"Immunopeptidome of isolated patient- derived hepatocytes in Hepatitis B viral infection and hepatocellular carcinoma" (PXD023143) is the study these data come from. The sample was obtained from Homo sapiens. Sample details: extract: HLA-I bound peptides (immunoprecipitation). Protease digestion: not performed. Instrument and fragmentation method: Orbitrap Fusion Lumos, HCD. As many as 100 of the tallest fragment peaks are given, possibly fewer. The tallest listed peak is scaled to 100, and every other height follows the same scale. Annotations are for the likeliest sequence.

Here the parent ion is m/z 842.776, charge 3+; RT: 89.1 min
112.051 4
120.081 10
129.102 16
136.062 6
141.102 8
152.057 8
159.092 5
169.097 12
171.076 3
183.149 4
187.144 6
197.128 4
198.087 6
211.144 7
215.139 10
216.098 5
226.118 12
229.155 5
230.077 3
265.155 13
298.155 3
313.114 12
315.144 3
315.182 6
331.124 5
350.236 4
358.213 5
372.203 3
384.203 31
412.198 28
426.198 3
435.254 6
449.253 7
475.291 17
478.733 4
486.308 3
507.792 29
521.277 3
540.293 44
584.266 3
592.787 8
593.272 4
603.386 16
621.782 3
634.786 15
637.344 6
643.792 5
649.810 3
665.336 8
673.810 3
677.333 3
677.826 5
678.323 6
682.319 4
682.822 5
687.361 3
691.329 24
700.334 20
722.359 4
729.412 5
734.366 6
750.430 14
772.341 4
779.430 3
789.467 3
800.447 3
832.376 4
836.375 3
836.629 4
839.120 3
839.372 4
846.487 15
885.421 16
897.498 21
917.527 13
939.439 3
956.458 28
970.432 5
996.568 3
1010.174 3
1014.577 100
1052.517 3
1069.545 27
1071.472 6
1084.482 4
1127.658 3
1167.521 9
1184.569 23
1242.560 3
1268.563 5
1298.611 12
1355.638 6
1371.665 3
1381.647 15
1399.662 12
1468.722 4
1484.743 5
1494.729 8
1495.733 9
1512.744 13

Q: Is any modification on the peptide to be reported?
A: Nope.

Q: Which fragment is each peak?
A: y2 +FV at 265.155 | y4 +PL at 475.291 | y5 +K at 603.386 | y6 +W at 789.467 | y7 +G at 846.487 | y8 +A at 917.527 | y9 +P at 1014.577 | y9²⁺ at 507.792 | y10 +L at 1127.658 | b2 +IT at 215.139 | b6 at 665.336 | b7 +G at 722.359 | b8 +Y at 885.421 | b9 +A at 956.458 | b9²⁺ at 478.733 | b10 +L at 1069.545 | b11 +D at 1184.569 | b11²⁺ at 592.787 | b12 +N at 1298.611 | b12²⁺ at 649.810 | b13 +T at 1399.662 | b13²⁺ at 700.334 | b14 +L at 1512.744 | b2-H2O at 197.128 | b9-NH3 at 939.439 | b10-NH3 at 1052.517 | b13-H2O at 1381.647 | b13-H2O²⁺ at 691.329 | b14-H2O at 1494.729 | a2 at 187.144 | a6 at 637.344 | a13 at 1371.665 | a14 at 1484.743 | PA-CO internal at 141.102 | PA internal at 169.097 | LP-CO internal at 183.149 | NT-H2O internal at 198.087 | LP internal at 211.144 | NT internal at 216.098 | PAG internal at 226.118 | DN internal at 230.077 | DNT-H2O internal at 313.114 | AGW internal at 315.144 | WK internal at 315.182 | DNT internal at 331.124 | PLF internal at 358.213 | GWK internal at 372.203 | PAGW internal at 412.198 | KPLF internal at 486.308 | PAGWK internal at 540.293 | F immonium at 120.081 | W immonium at 159.092 | b14-H2O iso1 at 1495.733

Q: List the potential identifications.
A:
- ITAQNHGYALDNTLPAGWKPLFV: 99%